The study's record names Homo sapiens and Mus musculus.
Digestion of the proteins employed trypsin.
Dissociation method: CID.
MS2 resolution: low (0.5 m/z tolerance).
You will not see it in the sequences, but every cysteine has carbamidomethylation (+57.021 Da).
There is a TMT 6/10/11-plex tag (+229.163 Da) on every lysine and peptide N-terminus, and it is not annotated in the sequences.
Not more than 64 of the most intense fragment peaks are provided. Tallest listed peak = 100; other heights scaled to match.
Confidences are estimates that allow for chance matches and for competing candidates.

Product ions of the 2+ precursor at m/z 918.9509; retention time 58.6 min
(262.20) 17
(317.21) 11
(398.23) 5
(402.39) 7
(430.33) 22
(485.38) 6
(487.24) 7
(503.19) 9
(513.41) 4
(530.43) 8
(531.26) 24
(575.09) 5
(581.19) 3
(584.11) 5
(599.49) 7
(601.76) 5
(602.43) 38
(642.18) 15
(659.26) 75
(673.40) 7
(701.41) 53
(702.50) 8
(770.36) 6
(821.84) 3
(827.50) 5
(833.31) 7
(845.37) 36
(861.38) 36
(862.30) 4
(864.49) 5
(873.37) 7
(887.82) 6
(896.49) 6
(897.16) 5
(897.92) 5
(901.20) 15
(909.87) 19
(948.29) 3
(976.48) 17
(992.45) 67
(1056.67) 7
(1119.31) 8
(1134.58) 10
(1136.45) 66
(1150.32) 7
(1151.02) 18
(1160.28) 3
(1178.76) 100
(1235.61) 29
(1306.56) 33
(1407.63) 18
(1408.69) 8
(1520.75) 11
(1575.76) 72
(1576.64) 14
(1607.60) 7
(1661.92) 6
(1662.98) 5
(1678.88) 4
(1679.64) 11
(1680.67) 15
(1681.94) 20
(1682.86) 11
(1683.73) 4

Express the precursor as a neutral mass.
Subtract 1.00728 from the m/z and multiply the result by 2: 1835.887 Da.

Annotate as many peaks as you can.
* 262.20 = y2+
* 659.26 = y6+
* 845.37 = y7+
* 976.48 = y8+
* 1136.45 = y9+
* 1235.61 = y10+
* 1306.56 = y11+
* 1407.63 = y12+
* 1520.75 = y13+
* 317.21 = b1+
* 430.33 = b2+
* 531.26 = b3+
* 602.43 = b4+
* 701.41 = b5+
* 861.38 = b6+
* 992.45 = b7+
* 1178.76 = b8+
* 1575.76 = b12+
* 487.24 = y4-H2O+
* 827.50 = y7-H2O+
* 513.41 = b3-H2O+
* 402.39 = a2+
* 673.40 = a5+
* 909.87 = prec-H2O++
* 702.50 = b5+ isotope
* 862.30 = b6+ isotope
* 1408.69 = y12+ isotope
* 1576.64 = b12+ isotope

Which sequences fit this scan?
1. SLTAVCMWPGQDSR [99%]